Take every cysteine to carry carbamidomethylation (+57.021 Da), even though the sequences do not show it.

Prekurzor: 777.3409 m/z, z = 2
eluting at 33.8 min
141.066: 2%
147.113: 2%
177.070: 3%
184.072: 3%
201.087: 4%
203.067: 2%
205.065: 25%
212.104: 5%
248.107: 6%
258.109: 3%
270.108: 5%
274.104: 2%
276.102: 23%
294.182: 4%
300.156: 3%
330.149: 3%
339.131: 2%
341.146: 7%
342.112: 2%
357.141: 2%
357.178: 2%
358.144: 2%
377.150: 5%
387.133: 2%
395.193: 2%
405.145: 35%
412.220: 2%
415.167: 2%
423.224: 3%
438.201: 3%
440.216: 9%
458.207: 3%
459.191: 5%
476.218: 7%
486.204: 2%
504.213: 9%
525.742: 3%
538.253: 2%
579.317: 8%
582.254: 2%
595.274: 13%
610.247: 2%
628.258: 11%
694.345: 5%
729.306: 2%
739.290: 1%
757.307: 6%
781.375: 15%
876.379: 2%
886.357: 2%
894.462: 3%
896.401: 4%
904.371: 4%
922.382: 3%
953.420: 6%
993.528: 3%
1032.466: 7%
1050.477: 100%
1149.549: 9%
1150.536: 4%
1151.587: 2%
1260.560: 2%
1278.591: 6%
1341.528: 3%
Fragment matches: 147.113: y1, 294.182: y2, 423.224: y3, 538.253: y4, 595.274: y5, 694.345: y6, 781.375: y7, 896.401: y8, 953.420: y9, 1050.477: y10, 525.742: y10(2+), 1149.549: y11, 1278.591: y12, 205.065: b2, 276.102: b3, 405.145: b4, 504.213: b5, 1032.466: y10-H2O, 141.066: b2-CH4SO, 212.104: b3-CH4SO, 341.146: b4-CH4SO, 387.133: b4-H2O, 440.216: b5-CH4SO, 486.204: b5-H2O, 177.070: a2, 248.107: a3, 377.150: a4, 476.218: a5, 201.087: internal AE, 258.109: internal GAE, 270.108: internal PGD, 300.156: internal AEV, 357.141: internal PGDS, 357.178: internal GAEV
Interpretation: M(+15.99)GAEVPGDSVGDEFK - 99%
Modified residues: oxidation on M1 | Formula: C65H100N16O26S | Theoretical neutral mass: 1552.6715 Da | Precursor error: -2.8 ppm | Matched intensity: 79% | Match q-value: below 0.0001 | Protein: 40S ribosomal protein S6 (FUG_LOCUS541992, A0A4U9F5B6) | Position in protein: 32-46 | Species: Gibberella zeae | Precursor neutral mass: 1552.667 Da | Residues the ladder does not order: M1-G2
Probably co-isolated: SDAESAVSIDPAYTK (2+, m/z 777.37): 203.067: b2, 274.104: b3, 579.317: y5, 894.462: y8, 993.528: y9

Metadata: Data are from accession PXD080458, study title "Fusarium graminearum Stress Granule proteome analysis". The sample was taken from Fusarium graminearum. Protease used: trypsin. Instrument: Q Exactive.